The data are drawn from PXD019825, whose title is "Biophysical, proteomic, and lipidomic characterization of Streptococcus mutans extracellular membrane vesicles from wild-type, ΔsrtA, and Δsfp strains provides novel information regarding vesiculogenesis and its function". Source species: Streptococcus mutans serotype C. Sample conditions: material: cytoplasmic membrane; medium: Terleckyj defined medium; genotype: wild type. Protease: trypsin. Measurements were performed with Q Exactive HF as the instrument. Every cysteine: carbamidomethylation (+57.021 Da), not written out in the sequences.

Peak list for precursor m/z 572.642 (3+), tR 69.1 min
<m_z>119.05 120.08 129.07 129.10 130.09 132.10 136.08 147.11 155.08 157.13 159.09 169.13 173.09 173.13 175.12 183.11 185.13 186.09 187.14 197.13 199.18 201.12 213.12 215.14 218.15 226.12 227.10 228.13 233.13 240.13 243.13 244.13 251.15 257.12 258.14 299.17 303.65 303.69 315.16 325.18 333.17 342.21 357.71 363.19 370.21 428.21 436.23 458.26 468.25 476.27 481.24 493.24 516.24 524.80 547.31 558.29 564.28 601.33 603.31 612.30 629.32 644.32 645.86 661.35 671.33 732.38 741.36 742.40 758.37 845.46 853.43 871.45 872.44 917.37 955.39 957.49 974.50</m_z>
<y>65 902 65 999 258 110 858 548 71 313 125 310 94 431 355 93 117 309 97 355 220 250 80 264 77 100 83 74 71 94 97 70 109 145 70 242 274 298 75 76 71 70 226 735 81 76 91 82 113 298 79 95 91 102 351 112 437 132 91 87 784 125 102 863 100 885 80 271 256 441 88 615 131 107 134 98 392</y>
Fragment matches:
147.11  y1
363.19  y3
476.27  y4
547.31  y5
661.35  y6
732.38  y7
845.46  y8
974.50  y9
201.12  b2
558.29  b5
629.32  b6
315.16  b6++
742.40  b7
871.45  b8
436.23  b8++
129.10  y1-H2O
130.09  y1-NH3
258.14  y2-H2O
173.09  y3-H2O++
458.26  y4-H2O
644.32  y6-NH3
957.49  y9-NH3
183.11  b2-H2O
612.30  b6-NH3
853.43  b8-H2O
173.13  a2
601.33  a6
157.13  int. AL-CO
185.13  int. AL
186.09  int. NA
215.14  int. LE-CO
243.13  int. LE
257.12  int. ANA
299.17  int. NAL
428.21  int. NALE
Suggested sequence: LSDKNALELANALSEK, probability 99%
PTMs: none | Elemental formula: C73H126N20O27 | Calculated monoisotopic mass: 1714.9101 Da | Matched intensity: 60% | Cleavages seen: 11 of 15 | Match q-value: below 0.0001 | Measured neutral mass: 1714.904 Da | Residues the ladder does not order: L1-S2, D3-N5, S14-E15